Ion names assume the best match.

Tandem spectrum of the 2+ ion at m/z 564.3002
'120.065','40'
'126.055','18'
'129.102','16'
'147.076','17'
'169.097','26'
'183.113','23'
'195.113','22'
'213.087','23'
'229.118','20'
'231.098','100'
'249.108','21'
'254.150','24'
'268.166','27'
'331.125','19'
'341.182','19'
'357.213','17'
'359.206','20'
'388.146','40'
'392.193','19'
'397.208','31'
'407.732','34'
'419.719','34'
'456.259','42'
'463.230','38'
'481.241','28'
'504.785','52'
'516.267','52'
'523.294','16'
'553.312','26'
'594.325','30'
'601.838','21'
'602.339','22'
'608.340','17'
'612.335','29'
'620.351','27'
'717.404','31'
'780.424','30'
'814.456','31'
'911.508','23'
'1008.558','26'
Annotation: 120.065 [y1]; 249.108 [y2]; 516.267 [y5]; 612.335 [b7]; 780.424 [b9]; 231.098 [y2-H2O]; 183.113 [b2-H2O]; 254.150 [b3-H2O]; 594.325 [b7-H2O]; 268.166 [int PAV]; 341.182 [int APAT]; 397.208 [int PAVE]
Proposed peptide: ISAPATAPAVET
Chance of being right: 90%
Modified residues: none; Calculated mass: 1126.5870 Da; Precursor error: -1.0 ppm; Intensity explained: 37%; Order not fixed by the main ion series: I1-A7, P8-A9

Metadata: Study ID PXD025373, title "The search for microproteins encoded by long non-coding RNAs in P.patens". The sample was taken from Physcomitrium patens. The sample: material: gametophore; extract: endogenous peptides. The peptides under study were measured in the absence of a protease digestion step. The measurements used Q Exactive HF as the mass spectrometer and HCD for fragmentation.